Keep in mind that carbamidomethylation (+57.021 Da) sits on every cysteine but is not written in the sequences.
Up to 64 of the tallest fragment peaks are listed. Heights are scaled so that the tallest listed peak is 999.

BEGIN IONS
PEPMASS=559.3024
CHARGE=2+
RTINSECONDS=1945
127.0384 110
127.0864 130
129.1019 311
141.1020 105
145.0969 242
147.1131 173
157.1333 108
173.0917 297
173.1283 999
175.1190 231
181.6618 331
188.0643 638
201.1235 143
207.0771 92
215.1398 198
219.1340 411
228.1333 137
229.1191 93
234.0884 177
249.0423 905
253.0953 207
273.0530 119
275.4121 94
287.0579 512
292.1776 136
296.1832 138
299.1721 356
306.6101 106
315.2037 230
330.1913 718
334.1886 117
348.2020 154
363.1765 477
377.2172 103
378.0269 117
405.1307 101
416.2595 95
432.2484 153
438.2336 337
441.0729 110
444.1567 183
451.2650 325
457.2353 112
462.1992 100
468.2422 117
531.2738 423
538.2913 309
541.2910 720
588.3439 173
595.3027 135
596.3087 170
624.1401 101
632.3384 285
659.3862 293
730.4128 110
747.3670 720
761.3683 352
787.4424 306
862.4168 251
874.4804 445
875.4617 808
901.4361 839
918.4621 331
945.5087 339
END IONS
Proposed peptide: TAASGAAATAAVR [99%]
Mass error: +1.4 ppm
Intensity explained: 18%
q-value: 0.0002
Protein match: Acyl-CoA dehydrogenase FadE34 (fadE34, P96855)
Protein positions: 22-34
Species: Mycobacterium tuberculosis
Observed mass: 1116.590 Da
Identified fragments: 145.0969 [a2] | 173.0917 [b2] | 175.1190 [y1] | 330.1913 [y7^2] | 416.2595 [y4] | 588.3439 [y6] | 659.3862 [y7] | 730.4128 [y8] | 787.4424 [y9] | 874.4804 [y10] | 945.5087 [y11]

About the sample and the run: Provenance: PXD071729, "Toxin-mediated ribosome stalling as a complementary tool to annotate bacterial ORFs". The sample originates from Mycobacterium tuberculosis H37Rv. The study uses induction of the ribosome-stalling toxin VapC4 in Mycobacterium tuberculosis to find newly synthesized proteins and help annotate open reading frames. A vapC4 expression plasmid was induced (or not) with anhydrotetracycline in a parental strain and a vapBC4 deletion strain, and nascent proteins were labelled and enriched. The protease used was trypsin. Source instrument: Orbitrap Eclipse.